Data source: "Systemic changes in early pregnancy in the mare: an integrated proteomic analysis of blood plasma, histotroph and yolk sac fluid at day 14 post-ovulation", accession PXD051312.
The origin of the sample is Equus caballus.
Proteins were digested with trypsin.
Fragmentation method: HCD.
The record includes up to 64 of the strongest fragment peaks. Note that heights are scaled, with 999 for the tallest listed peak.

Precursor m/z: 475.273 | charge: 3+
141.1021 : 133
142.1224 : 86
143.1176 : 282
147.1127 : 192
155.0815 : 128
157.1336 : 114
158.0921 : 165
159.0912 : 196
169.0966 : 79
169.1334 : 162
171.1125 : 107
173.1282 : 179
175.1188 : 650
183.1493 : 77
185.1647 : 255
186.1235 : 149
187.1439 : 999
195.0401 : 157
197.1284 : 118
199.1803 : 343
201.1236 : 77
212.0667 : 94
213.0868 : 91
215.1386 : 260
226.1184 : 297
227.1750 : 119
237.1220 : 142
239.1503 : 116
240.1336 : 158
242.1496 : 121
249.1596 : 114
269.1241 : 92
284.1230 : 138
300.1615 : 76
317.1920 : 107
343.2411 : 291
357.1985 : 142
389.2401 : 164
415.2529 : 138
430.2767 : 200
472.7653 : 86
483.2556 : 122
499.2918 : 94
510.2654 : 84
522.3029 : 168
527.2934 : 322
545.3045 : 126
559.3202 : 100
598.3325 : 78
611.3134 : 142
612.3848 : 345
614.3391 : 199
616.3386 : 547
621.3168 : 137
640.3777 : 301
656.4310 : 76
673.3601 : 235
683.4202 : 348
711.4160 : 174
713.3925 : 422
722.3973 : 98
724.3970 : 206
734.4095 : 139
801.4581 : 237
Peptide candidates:
1. ERALGLAPGELAAR [99%]
Modified residues: none | Formula: C61H106N20O19 | Monoisotopic mass: 1422.7943 Da | Intensity explained: 39% | Backbone bonds with an ion: 8 of 13 | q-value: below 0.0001 | Protein: Immunity related GTPase Q (IRGQ, A0A9L0RFU6) | Protein positions: 547-560
Annotated peaks:
141.1021 : 133 "unknown"
142.1224 : 86 "unknown"
143.1176 : 282 "unknown"
147.1127 : 192 "unknown"
155.0815 : 128 "unknown"
157.1336 : 114 "unknown"
158.0921 : 165 "y1-NH3"
159.0912 : 196 "unknown"
169.0966 : 79 "unknown"
169.1334 : 162 "unknown"
171.1125 : 107 "unknown"
173.1282 : 179 "unknown"
175.1188 : 650 "y1"
183.1493 : 77 "unknown"
185.1647 : 255 "unknown"
186.1235 : 149 "unknown"
187.1439 : 999 "unknown"
195.0401 : 157 "unknown"
197.1284 : 118 "unknown"
199.1803 : 343 "unknown"
201.1236 : 77 "unknown"
212.0667 : 94 "unknown"
213.0868 : 91 "unknown"
215.1386 : 260 "unknown"
226.1184 : 297 "internal APG"
227.1750 : 119 "unknown"
237.1220 : 142 "unknown"
239.1503 : 116 "unknown"
240.1336 : 158 "unknown"
242.1496 : 121 "internal ALG"
249.1596 : 114 "unknown"
269.1241 : 92 "b2-NH3"
284.1230 : 138 "internal PGE"
300.1615 : 76 "unknown"
317.1920 : 107 "y3"
343.2411 : 291 "unknown"
357.1985 : 142 "y7++"
389.2401 : 164 "unknown"
415.2529 : 138 "unknown"
430.2767 : 200 "y4"
472.7653 : 86 "unknown"
483.2556 : 122 "unknown"
499.2918 : 94 "unknown"
510.2654 : 84 "b5-NH3"
522.3029 : 168 "unknown"
527.2934 : 322 "b5"
545.3045 : 126 "b11-H2O++"
559.3202 : 100 "y5"
598.3325 : 78 "y6-H2O"
611.3134 : 142 "unknown"
612.3848 : 345 "a6"
614.3391 : 199 "unknown"
616.3386 : 547 "y6"
621.3168 : 137 "unknown"
640.3777 : 301 "b6"
656.4310 : 76 "unknown"
673.3601 : 235 "unknown"
683.4202 : 348 "a7"
711.4160 : 174 "b7"
713.3925 : 422 "y7"
722.3973 : 98 "unknown"
724.3970 : 206 "unknown"
734.4095 : 139 "unknown"
801.4581 : 237 "unknown"